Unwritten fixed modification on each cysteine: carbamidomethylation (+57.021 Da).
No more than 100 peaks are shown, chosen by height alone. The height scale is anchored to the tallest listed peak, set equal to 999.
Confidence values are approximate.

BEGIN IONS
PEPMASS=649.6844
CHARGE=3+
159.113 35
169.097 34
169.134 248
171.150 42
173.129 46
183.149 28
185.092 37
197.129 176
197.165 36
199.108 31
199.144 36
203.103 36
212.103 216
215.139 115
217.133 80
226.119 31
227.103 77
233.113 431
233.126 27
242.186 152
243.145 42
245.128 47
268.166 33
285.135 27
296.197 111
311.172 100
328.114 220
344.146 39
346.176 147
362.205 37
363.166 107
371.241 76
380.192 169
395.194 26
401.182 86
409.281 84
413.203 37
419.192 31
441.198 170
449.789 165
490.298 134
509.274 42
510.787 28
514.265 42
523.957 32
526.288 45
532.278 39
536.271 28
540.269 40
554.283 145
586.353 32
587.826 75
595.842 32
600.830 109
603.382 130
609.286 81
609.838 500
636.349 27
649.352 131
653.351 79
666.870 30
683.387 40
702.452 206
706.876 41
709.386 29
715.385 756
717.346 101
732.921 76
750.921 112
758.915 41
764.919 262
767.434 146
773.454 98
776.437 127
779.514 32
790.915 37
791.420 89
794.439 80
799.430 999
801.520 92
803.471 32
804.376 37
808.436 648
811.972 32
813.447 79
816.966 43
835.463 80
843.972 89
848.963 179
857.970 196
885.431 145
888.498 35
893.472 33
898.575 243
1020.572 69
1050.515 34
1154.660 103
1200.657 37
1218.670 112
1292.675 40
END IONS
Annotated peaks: 799.430 = b15-H2O++, 715.385 = b13++, 808.436 = b15++, 609.838 = b11++, 233.113 = y2+, 764.919 = b14++, 169.134 = int VP-CO, 212.103 = int PN, 857.970 = b16++, 848.963 = b16-H2O++, 197.129 = int VP, 242.186 = b2+, 215.139 = int LT, 1218.670 = b11+, 600.830 = b11-H2O++, 311.172 = int PNV, 1020.572 = b9+, 509.274 = int PTPNV, 171.150 = int VV-CO, 706.876 = b13-NH3++, 1200.657 = b11-H2O+, 199.144 = int VV, 199.108 = int PT, 510.787 = b9++
Call: KLTGM(ox)AFRVPTPNVSVVD
Posterior probability: 0.90
Not ruled out: none
Chemical formula: C86H143N23O26S; Calculated mass: 1946.0295 Da; Precursor mass error: +0.9 ppm; Intensity explained: 50%; Bond coverage: 7 of 17; Observed mass: 1946.031 Da

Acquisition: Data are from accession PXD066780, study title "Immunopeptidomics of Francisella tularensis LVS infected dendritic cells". MHC-II (I-Ab) complexes were immunoprecipitated with Y-3P antibody, acid-eluted and cleaned by SCX and C18 solid-phase extraction. Bacterial pellets were lysed in SDC and digested with Lys-C/trypsin. Nano-LC C18 reversed phase with positive-mode HCD DDA on a Q Exactive. The peptides were measured without protease digestion. The mass spectrometer was Q Exactive.